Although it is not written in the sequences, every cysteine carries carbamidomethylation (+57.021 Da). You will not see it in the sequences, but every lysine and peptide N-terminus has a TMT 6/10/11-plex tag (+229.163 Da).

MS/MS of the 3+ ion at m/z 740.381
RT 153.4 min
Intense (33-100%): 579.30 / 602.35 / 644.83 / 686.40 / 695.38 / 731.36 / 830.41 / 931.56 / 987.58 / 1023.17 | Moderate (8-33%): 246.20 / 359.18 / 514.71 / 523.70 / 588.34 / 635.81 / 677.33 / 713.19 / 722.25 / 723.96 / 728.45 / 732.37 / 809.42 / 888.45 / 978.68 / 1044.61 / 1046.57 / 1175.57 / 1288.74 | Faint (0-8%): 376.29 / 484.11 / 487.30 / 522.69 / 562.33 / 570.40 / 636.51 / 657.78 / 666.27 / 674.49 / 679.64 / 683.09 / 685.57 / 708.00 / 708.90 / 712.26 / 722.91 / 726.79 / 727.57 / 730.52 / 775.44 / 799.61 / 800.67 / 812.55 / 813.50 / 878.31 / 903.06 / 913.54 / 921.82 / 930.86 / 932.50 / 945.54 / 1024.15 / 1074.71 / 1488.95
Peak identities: 987.58 = b16 2+ | 731.36 = y6 | 686.40 = b11-H2O 2+ | 695.38 = b11 2+ | 1023.17 = b17 2+ | 931.56 = y8 | 579.30 = b9-H2O 2+ | 644.83 = b10 2+ | 830.41 = y7 | 602.35 = y5 | 588.34 = b9 2+ | 888.45 = b6 | 1044.61 = y9 | 635.81 = b10-H2O 2+ | 1175.57 = b9 | 809.42 = b13 2+ | 1288.74 = b10 | 1046.57 = b8 | 359.18 = y3 | 978.68 = b16-H2O 2+ | 732.37 = y6 isotope | 246.20 = y2 | 523.70 = b8 2+ | 775.44 = b5 | 722.91 = y13 2+ | 666.27 = y12 2+ | 945.54 = b7 | 913.54 = y8-H2O | 487.30 = y4 | 522.69 = y9 2+ | 932.50 = y8 isotope
Best match: NTDNTLGTEITVEDQLAR, near certain, 99%
Molecular formula: C89[13C]4H156N25[15N]O36
Matched intensity: 79%
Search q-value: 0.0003
Source protein: Non-selective voltage-gated ion channel VDAC1 (Vdac1, Q9Z2L0)
Location: 76-93
Organism: Rattus norvegicus
Precursor neutral mass: 2218.121 Da
Specificity: one end was not made by the enzyme
Residues the ladder does not order: N1-T5

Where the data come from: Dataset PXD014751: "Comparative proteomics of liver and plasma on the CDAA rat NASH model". The sample analysed here came from Rattus norvegicus. Liver homogenised, or plasma depleted of six abundant proteins; SDS denaturation, TCEP/iodoacetamide, acetone precipitation, trypsin/LysC digest, TMT labelling, high-pH reversed-phase fractionation into 8 fractions; nanoLC C18 75 cm, Orbitrap Fusion Lumos SPS-MS3. Proteolytic enzyme: trypsin. Acquisition details: instrument Orbitrap Fusion Lumos, fragmentation CID. Fragment m/z values are accurate only to about 0.5.